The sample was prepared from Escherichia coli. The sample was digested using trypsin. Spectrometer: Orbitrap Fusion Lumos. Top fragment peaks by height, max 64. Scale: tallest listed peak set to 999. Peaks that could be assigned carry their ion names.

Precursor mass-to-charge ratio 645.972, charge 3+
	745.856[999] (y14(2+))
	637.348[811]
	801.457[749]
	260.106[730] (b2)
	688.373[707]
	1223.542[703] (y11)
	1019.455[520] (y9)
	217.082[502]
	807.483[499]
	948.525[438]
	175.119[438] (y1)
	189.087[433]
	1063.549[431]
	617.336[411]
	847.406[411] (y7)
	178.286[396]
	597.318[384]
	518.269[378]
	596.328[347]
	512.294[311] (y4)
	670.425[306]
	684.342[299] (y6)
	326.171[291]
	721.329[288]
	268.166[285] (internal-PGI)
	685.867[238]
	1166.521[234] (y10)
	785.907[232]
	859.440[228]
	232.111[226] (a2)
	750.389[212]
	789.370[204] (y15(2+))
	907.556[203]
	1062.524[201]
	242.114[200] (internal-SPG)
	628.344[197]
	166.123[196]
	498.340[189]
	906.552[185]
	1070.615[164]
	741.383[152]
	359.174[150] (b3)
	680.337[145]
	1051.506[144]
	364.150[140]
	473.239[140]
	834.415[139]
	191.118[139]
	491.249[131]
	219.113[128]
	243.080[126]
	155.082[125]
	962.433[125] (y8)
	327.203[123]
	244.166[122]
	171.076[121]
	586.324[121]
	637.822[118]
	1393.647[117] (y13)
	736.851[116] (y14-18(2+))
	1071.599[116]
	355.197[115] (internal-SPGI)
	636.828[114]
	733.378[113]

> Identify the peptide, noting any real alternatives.
1. VC(+57.02)VSPGIGFGDYGDTHVR	firm, 99%

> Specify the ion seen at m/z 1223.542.
m/z 1223.542 = y11; the last 11 residues (GFGDYGDTHVR), charge 1+.